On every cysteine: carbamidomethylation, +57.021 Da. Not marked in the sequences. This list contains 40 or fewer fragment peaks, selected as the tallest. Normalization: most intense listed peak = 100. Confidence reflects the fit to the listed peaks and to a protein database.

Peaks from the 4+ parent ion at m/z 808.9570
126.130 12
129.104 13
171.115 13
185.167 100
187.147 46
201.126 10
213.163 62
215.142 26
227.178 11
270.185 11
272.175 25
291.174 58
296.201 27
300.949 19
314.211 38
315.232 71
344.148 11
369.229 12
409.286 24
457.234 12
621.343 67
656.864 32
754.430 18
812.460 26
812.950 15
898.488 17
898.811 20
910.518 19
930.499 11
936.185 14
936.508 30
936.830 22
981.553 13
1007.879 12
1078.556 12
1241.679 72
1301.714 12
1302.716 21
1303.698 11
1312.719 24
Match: LVTILDDLIENQKNPTIAPYAGVHEVTLR (90%)
Modified residues: none
Theoretical neutral mass: 3231.7503 Da
Mass error: +15.0 ppm
Share of listed intensity explained: 60%
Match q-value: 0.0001
Protein match: Putative competence-damage inducible protein (cinA, A0AAW9JPA7)
Position in protein: 193-221
Residues the ladder does not order: L1-V2, I4-N14, P15-I17, P19-Y20, G22-V23, H24-R29
Assigned peaks: 185.17 [a2] | 1241.68 [y11] | 621.34 [y11 2+] | 213.16 [b2] | 187.15 [int. TI-CO] | 314.21 [b3] | 656.86 [y12 2+] | 296.20 [b3-H2O] | 812.46 [y15 2+] | 215.14 [int. TI] | 1312.72 [y12] | 409.29 [b4-H2O] | 910.52 [y8] | 754.43 [y6] | 981.55 [y9] | 457.23 [int. ILDD] | 344.15 [int. LDD] | 227.18 [int. IL] | 201.13 [int. VT]

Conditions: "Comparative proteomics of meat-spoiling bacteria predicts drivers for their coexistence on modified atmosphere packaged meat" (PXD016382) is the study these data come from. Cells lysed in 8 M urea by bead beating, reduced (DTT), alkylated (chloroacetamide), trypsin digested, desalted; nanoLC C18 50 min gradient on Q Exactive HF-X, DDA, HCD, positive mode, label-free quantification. The proteins were cleaved with trypsin. Precursors were fragmented using HCD; instrument: Q Exactive HF-X.